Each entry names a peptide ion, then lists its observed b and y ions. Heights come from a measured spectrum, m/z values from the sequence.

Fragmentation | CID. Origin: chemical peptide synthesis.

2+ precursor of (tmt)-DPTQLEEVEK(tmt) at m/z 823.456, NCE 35
345.1971 : 58.0 (b1)
376.2757 : 27.0 (y1)
442.2499 : 1.0 (b2)
505.3183 : 23.0 (y2)
543.2976 : 6.0 (b3)
604.3867 : 30.0 (y3)
651.3611 : 3.0 (y9²⁺)
671.3562 : 21.0 (b4)
733.4293 : 31.0 (y4)
784.4402 : 20.0 (b5)
862.4719 : 28.0 (y5)
913.4828 : 24.0 (b6)
975.5560 : 30.0 (y6)
1042.5254 : 28.0 (b7)
1103.6146 : 8.0 (y7)
1141.5939 : 16.0 (b8)
1204.6622 : 5.0 (y8)
1270.6365 : 26.0 (b9)
1301.7150 : 100.0 (y9)

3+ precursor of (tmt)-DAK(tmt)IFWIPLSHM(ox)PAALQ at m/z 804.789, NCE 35
345.1971 : 1.0 (b1)
443.7917 : 2.0 (b4²⁺)
499.2875 : 8.0 (y5)
517.3259 : 5.0 (b5²⁺)
610.3656 : 14.0 (b6²⁺)
646.3229 : 2.0 (y6)
666.9077 : 39.0 (b7²⁺)
715.4340 : 1.0 (b8²⁺)
771.9761 : 8.0 (b9²⁺)
773.4922 : 3.0 (b3)
783.3818 : 100.0 (y7)
815.4921 : 5.0 (b10²⁺)
870.4138 : 6.0 (y8)
884.0215 : 8.0 (b11²⁺)
957.5392 : 35.0 (b12²⁺)
1033.6447 : 1.0 (b5)
1034.5844 : 2.0 (y16²⁺)
1041.5842 : 3.0 (b14²⁺)
1077.1028 : 8.0 (b15²⁺)
1080.5507 : 12.0 (y10)
1133.6448 : 14.0 (b16²⁺)
1193.6348 : 1.0 (y11)
1332.8080 : 4.0 (b7)

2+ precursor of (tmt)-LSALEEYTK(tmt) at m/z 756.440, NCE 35
343.2543 : 59.0 (b1)
376.2757 : 37.0 (y1)
430.2863 : 45.0 (b2)
449.7396 : 1.0 (y5²⁺)
477.3234 : 47.0 (y2)
501.3234 : 69.0 (b3)
506.2816 : 1.0 (y6²⁺)
541.8002 : 3.0 (y7²⁺)
585.3162 : 7.0 (y8²⁺)
614.4075 : 68.0 (b4)
640.3867 : 98.0 (y3)
743.4501 : 68.0 (b5)
769.4293 : 64.0 (y4)
872.4927 : 81.0 (b6)
898.4719 : 71.0 (y5)
1011.5560 : 56.0 (y6)
1035.5560 : 32.0 (b7)
1082.5931 : 35.0 (y7)
1136.6036 : 18.0 (b8)
1169.6251 : 100.0 (y8)

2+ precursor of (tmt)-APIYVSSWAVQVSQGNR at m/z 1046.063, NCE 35
301.2073 : 13.8 (b1)
346.1833 : 3.4 (y3)
398.2601 : 5.2 (b2)
474.2419 : 3.4 (y4)
511.3441 : 19.0 (b3)
561.2739 : 24.1 (y5)
572.7965 : 5.2 (y10²⁺)
616.3126 : 1.7 (y11²⁺)
660.3423 : 17.2 (y6)
674.4075 : 48.3 (b4)
773.4759 : 43.1 (b5)
788.4009 : 31.0 (y7)
790.8944 : 3.4 (y14²⁺)
847.4365 : 3.4 (y15²⁺)
860.5079 : 22.4 (b6)
887.4694 : 39.6 (y8)
895.9628 : 6.9 (y16²⁺)
947.5400 : 17.2 (b7)
958.5065 : 41.4 (y9)
1133.6193 : 10.3 (b8)
1144.5858 : 24.1 (y10)
1204.6564 : 20.7 (b9)
1231.6178 : 32.8 (y11)
1303.7247 : 22.4 (b10)
1318.6498 : 89.6 (y12)
1417.7183 : 37.9 (y13)
1431.7833 : 15.5 (b11)
1530.8518 : 13.8 (b12)
1580.7816 : 31.0 (y14)
1617.8838 : 5.2 (b13)
1693.8656 : 3.4 (y15)
1790.9185 : 100.0 (y16)
1917.0068 : 6.9 (b16)

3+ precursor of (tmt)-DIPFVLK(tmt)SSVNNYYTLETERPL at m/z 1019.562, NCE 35
345.1971 : 100.0 (b1)
385.2558 : 16.7 (y3)
458.2812 : 83.3 (b2)
514.2984 : 8.3 (y4)
555.3340 : 8.3 (b3)
615.3461 : 45.8 (y5)
636.4100 : 25.0 (b7²⁺)
679.9260 : 33.3 (b8²⁺)
702.4024 : 29.2 (b4)
723.4421 : 45.8 (b9²⁺)
744.3887 : 25.0 (y6)
756.8701 : 4.2 (y12²⁺)
772.9763 : 16.7 (b10²⁺)
801.4708 : 33.3 (b5)
806.4043 : 8.3 (y13²⁺)
829.9977 : 20.8 (b11²⁺)
849.9203 : 29.2 (y14²⁺)
857.4727 : 29.2 (y7)
887.0192 : 54.2 (b12²⁺)
893.4363 : 8.3 (y15²⁺)
914.5549 : 29.2 (b6)
958.5204 : 45.8 (y8)
968.5508 : 79.2 (b13²⁺)
1050.0825 : 54.2 (b14²⁺)
1072.0653 : 33.3 (y16²⁺)
1100.6063 : 33.3 (b15²⁺)
1121.5837 : 50.0 (y9)
1128.6073 : 37.5 (y17²⁺)
1157.1484 : 20.8 (b16²⁺)
1178.1415 : 8.3 (y18²⁺)
1221.6697 : 54.2 (b17²⁺)
1251.6757 : 8.3 (y19²⁺)
1271.8127 : 12.5 (b7)
1284.6471 : 25.0 (y10)
1336.7148 : 29.2 (b19²⁺)
1358.8448 : 29.2 (b8)
1398.6899 : 25.0 (y11)
1414.7654 : 41.7 (b20²⁺)
1512.7329 : 25.0 (y12)
1611.8013 : 8.3 (y13)
1698.8334 : 8.3 (y14)
1785.8654 : 12.5 (y15)

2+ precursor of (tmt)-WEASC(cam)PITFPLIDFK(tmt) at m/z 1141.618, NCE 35
376.2757 : 10.0 (y1)
416.2495 : 11.0 (b1)
523.3442 : 78.0 (y2)
545.2921 : 30.0 (b2)
616.3292 : 20.0 (b3)
638.3711 : 23.0 (y3)
703.3613 : 23.0 (b4)
710.4261 : 2.0 (y10²⁺)
751.4551 : 9.0 (y4)
833.9575 : 2.0 (y12²⁺)
863.3919 : 55.0 (b5)
864.5392 : 22.0 (y5)
869.4760 : 2.0 (y13²⁺)
960.4446 : 10.0 (b6)
961.5920 : 100.0 (y6)
1073.5287 : 37.0 (b7)
1108.6604 : 40.0 (y7)
1174.5764 : 24.0 (b8)
1209.7081 : 38.0 (y8)
1321.6448 : 36.0 (b9)
1322.7921 : 22.0 (y9)
1418.6976 : 15.0 (b10)
1419.8448 : 94.0 (y10)
1531.7816 : 8.0 (b11)
1579.8756 : 20.0 (y11)
1644.8657 : 15.0 (b12)
1666.9076 : 17.0 (y12)
1737.9447 : 16.0 (y13)
1759.8927 : 46.0 (b13)
1866.9873 : 7.0 (y14)
1906.9611 : 6.0 (b14)

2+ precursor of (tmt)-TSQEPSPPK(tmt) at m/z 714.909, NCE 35
331.2179 : 8.0 (b1)
376.2757 : 22.0 (y1)
418.2499 : 10.0 (b2)
473.3285 : 14.0 (y2)
546.3085 : 15.0 (b3)
549.8033 : 1.0 (y8²⁺)
570.3813 : 67.0 (y3)
657.4133 : 12.0 (y4)
675.3511 : 100.0 (b4)
754.4661 : 83.0 (y5)
772.4039 : 5.0 (b5)
859.4359 : 29.0 (b6)
883.5087 : 5.0 (y6)
956.4886 : 1.0 (b7)
1011.5672 : 5.0 (y7)
1053.5414 : 1.0 (b8)
1098.5992 : 9.0 (y8)

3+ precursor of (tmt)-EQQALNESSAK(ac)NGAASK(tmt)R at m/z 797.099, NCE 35
266.6920 : 2.0 (y2²⁺)
310.2081 : 3.0 (y3²⁺)
345.7266 : 4.0 (y4²⁺)
359.2128 : 27.0 (b1)
381.2452 : 6.0 (y5²⁺)
409.7559 : 16.0 (y6²⁺)
466.7774 : 8.0 (y7²⁺)
487.2714 : 23.0 (b2)
532.3768 : 4.0 (y2)
551.8301 : 17.0 (y8²⁺)
587.3487 : 32.0 (y9²⁺)
615.3300 : 38.0 (b3)
619.4089 : 13.0 (y3)
630.8647 : 16.0 (y10²⁺)
674.3807 : 96.0 (y11²⁺)
686.3671 : 68.0 (b4)
690.4460 : 24.0 (y4)
729.3753 : 7.0 (b11²⁺)
738.9020 : 28.0 (y12²⁺)
761.4831 : 41.0 (y5)
786.3968 : 29.0 (b12²⁺)
799.4511 : 14.0 (b5)
814.9075 : 6.0 (b13²⁺)
818.5046 : 24.0 (y6)
850.4261 : 2.0 (b14²⁺)
852.4655 : 41.0 (y14²⁺)
885.9446 : 5.0 (b15²⁺)
887.9841 : 63.0 (y15²⁺)
913.4941 : 25.0 (b6)
929.4606 : 5.0 (b16²⁺)
932.5475 : 29.0 (y7)
952.0134 : 28.0 (y16²⁺)
1016.0427 : 49.0 (y17²⁺)
1042.5366 : 37.0 (b7)
1102.6531 : 21.0 (y8)
1108.0896 : 100.0 (b17²⁺)
1129.5687 : 16.0 (b8)
1173.6902 : 8.0 (y9)
1216.6007 : 11.0 (b9)
1260.7222 : 7.0 (y10)
1287.6378 : 18.0 (b10)
1347.7542 : 8.0 (y11)
1457.7434 : 7.0 (b11)
1476.7968 : 3.0 (y12)
1571.7863 : 3.0 (b12)
1590.8397 : 3.0 (y13)
1699.8448 : 3.0 (b14)
1857.9139 : 1.0 (b16)

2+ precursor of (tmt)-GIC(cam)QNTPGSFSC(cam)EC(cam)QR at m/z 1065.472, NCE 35
400.2757 : 9.0 (b2)
463.2082 : 10.0 (y3)
560.3064 : 9.0 (b3)
592.2508 : 4.0 (y4)
688.3650 : 17.0 (b4)
752.2814 : 7.0 (y5)
785.8223 : 2.0 (y13²⁺)
802.4079 : 45.0 (b5)
839.3135 : 18.0 (y6)
903.4556 : 57.0 (b6)
986.3818 : 12.0 (y7)
1000.5084 : 2.0 (b7)
1057.5298 : 5.0 (b8)
1073.4139 : 4.0 (y8)
1130.4353 : 10.0 (y9)
1144.5618 : 8.0 (b9)
1227.4882 : 100.0 (y10)
1291.6302 : 13.0 (b10)
1328.5358 : 19.0 (y11)
1378.6622 : 5.0 (b11)
1442.5787 : 17.0 (y12)
1538.6929 : 3.0 (b12)
1570.6373 : 3.0 (y13)
1667.7355 : 8.0 (b13)
1730.6680 : 13.0 (y14)
1827.7661 : 2.0 (b14)
1843.7521 : 1.0 (y15)
1955.8247 : 6.0 (b15)